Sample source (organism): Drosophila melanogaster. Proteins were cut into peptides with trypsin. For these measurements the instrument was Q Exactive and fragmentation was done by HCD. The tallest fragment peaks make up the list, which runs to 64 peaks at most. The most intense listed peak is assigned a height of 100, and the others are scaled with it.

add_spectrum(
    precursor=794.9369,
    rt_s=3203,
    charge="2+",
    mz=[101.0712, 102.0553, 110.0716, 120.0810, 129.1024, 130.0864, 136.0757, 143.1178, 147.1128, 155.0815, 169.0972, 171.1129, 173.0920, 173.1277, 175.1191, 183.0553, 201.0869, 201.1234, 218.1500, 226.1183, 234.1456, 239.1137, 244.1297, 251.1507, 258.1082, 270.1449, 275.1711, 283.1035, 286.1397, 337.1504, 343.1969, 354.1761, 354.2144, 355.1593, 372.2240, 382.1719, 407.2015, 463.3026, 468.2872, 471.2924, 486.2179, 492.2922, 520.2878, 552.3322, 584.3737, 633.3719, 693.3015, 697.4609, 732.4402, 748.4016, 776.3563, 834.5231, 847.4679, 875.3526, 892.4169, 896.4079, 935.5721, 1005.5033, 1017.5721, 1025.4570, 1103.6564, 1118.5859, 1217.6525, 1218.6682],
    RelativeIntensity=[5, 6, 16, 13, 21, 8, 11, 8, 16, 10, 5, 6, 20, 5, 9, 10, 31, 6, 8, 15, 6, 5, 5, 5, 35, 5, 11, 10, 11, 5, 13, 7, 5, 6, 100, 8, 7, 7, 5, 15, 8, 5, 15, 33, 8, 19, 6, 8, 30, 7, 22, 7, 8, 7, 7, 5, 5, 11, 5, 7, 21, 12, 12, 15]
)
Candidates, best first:
1) AEGLDPATHLIVPGAK: near certain
Modified residues: none; Formula: C71H117N19O22; Precursor mass error: -1.8 ppm; Matched intensity: 71%; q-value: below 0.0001; Protein match: RE24907p (Saf-B, Q8IGV1); Protein positions: 93-108; Protein's organism: Drosophila melanogaster; Measured neutral mass: 1587.859 Da; Order not fixed by the main ion series: A1-E2, L4-D5, P6-A7
Identified fragments: Imm-E = 102.0553; Imm-H = 110.0716; y1-H2O = 129.1024; y1-NH3 = 130.0864; int. GL-CO = 143.1178; y1 = 147.1128; int. PG = 155.0815; int. PA = 169.0972; int. GL = 171.1129; a2 = 173.0920; b2 = 201.0869; y2-NH3 = 201.1234; y2 = 218.1500; int. PGA = 226.1183; int. TH = 239.1137; int. HL = 251.1507; b3 = 258.1082; int. PAT = 270.1449; y3 = 275.1711; int. GLD = 286.1397; y4-H2O = 354.2144; y4 = 372.2240; int. PATH = 407.2015; int. HLIV = 463.3026; y9(2+) = 468.2872; y5 = 471.2924; b5 = 486.2179; int. PATHL = 520.2878; y11(2+) = 552.3322; y6 = 584.3737; int. PATHLI = 633.3719; y7 = 697.4609; y8 = 834.5231; b9 = 892.4169; y9 = 935.5721; b10 = 1005.5033; y11 = 1103.6564; b11 = 1118.5859; b12 = 1217.6525